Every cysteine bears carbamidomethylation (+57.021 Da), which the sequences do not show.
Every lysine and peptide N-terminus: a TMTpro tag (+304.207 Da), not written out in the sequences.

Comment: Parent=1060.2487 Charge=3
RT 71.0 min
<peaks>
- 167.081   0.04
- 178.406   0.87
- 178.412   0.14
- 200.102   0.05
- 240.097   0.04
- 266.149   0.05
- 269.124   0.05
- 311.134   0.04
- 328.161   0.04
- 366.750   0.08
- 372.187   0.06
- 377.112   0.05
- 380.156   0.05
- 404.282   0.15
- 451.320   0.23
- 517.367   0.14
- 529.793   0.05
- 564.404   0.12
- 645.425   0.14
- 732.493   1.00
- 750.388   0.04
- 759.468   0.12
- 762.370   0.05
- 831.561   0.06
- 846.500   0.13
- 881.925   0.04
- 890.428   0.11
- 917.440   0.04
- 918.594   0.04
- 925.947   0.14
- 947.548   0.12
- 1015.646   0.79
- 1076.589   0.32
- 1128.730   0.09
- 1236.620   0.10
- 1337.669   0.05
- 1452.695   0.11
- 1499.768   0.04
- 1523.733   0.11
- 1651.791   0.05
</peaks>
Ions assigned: 451.320 [y1 +K]; 564.404 [y2 +L]; 732.493 [y4 +PA]; 366.750 [y4^2]; 831.561 [y5 +V]; 918.594 [y6 +S]; 1015.646 [y7 +P]; 1128.730 [y8 +L]; 404.282 [b1 +V]; 517.367 [b2 +I]; 645.425 [b3 +Q]; 759.468 [b4 +N]; 846.500 [b5 +S]; 947.548 [b6 +T]; 1076.589 [b7 +E]; 1236.620 [b8 +C]; 1337.669 [b9 +T]; 1452.695 [b10 +D]; 1523.733 [b11 +A]; 1651.791 [b12 +Q]; 200.102 [int. AQ]; 328.161 [int. AQQ]; 377.112 [int. CTD]
Best hit: VIQNSTECTDAQQASLLPSVPALK
P(correct): 99%
Modified residues: only the fixed ones | Precursor error: +1.3 ppm | Taxon: Homo sapiens | Order not fixed by the main ion series: Q13-L16, P21-A22

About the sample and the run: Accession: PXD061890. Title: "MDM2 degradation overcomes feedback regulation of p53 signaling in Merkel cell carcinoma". Sample origin: Homo sapiens. Cells lysed in 8 M urea/EPPS, reduced (TCEP), alkylated (iodoacetamide), methanol-chloroform precipitated, trypsin digested, TMT labelled and fractionated; analysed on Orbitrap Fusion Lumos. The sample was digested using trypsin. Run on Orbitrap Fusion Lumos, fragmented with HCD.